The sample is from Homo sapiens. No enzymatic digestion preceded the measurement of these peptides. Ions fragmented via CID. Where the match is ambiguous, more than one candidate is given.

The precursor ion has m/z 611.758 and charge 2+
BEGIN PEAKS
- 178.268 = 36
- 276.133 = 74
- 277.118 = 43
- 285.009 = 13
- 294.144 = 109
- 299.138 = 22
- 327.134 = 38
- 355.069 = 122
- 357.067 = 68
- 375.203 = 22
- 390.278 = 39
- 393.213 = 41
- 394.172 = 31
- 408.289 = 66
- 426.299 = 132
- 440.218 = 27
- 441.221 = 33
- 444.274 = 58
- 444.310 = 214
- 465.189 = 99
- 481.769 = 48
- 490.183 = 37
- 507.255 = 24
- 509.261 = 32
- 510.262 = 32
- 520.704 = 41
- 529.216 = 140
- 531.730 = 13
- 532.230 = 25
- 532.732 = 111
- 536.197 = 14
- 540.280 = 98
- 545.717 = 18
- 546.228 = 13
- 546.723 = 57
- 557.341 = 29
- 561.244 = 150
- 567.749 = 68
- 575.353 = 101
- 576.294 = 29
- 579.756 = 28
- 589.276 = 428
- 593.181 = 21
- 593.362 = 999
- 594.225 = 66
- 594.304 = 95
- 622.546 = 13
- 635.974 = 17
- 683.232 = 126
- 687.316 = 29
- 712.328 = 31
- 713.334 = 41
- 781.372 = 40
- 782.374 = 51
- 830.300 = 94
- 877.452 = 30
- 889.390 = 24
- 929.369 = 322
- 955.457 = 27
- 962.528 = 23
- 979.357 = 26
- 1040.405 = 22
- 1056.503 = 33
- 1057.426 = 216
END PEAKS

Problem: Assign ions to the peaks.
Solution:
y2	294.144
y3	393.213
y4	540.280
y5	687.316
b4	536.197
b5	683.232
b6	830.300
b7	929.369
b8	1057.426
y2-H2O	276.133
y2-NH3	277.118
y3-H2O	375.203
b8-NH3	1040.405
parent-CH4SO^2+	579.756

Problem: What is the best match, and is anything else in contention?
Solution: DYQEM(+15.99)FVQF (99%)
Likely also present: YYITGNLETF, charge 2, m/z 610.79; its peaks: b2 327.134, b3 440.218, y4 509.261, b6 712.328, y7 781.372